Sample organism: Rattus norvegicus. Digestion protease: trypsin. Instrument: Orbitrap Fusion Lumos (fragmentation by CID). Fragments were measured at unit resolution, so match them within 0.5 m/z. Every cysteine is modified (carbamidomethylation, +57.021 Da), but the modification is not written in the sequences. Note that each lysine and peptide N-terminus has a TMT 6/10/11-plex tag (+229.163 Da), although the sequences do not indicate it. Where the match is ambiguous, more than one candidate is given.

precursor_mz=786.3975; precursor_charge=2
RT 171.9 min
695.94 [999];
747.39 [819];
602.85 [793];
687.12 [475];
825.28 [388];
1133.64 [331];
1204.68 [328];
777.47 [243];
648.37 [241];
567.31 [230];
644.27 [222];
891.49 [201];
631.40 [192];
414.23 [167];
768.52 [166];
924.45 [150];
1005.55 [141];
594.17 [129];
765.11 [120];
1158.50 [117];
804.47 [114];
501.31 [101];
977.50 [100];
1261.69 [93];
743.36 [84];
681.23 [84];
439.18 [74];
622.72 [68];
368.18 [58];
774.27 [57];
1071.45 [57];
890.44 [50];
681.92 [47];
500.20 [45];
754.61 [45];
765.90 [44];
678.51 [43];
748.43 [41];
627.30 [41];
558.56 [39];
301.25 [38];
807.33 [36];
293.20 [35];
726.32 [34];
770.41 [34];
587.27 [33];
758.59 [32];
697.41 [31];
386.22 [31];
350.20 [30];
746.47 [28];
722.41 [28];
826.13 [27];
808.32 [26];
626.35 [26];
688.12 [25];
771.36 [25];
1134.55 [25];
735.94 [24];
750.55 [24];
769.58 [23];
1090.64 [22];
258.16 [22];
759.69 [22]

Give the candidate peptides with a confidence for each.
AISFVGSNQAGEY
Estimated probability: 0.99

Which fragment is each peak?
- y3, 368.18
- y4, 439.18
- y5, 567.31
- y6, 681.23
- y8, 825.28
- y9, 924.45
- y10, 1071.45
- y11, 1158.50
- b1, 301.25
- b2, 414.23
- b3, 501.31
- b4, 648.37
- b5, 747.39
- b6, 804.47
- b7, 891.49
- b8, 1005.55
- b9, 1133.64
- b10, 1204.68
- b11, 1261.69
- y2-H2O, 293.20
- y3-H2O, 350.20
- y8-H2O, 807.33
- b4-NH3, 631.40
- a2, 386.22
- precursor-H2O++, 777.47
- b5 iso1, 748.43
- y8 iso1, 826.13
- b9 iso1, 1134.55

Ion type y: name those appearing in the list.
y3, y4, y5, y6, y8, y9, y10 and y11.

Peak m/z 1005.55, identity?
m/z 1005.55 is labelled b8, which refers to the first 8 residues (AISFVGSN), charge 1+.

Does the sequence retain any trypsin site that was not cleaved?
No.

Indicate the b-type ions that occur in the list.
b1, b2, b3, b4, b5, b6, b7, b8, b9, b10 and b11.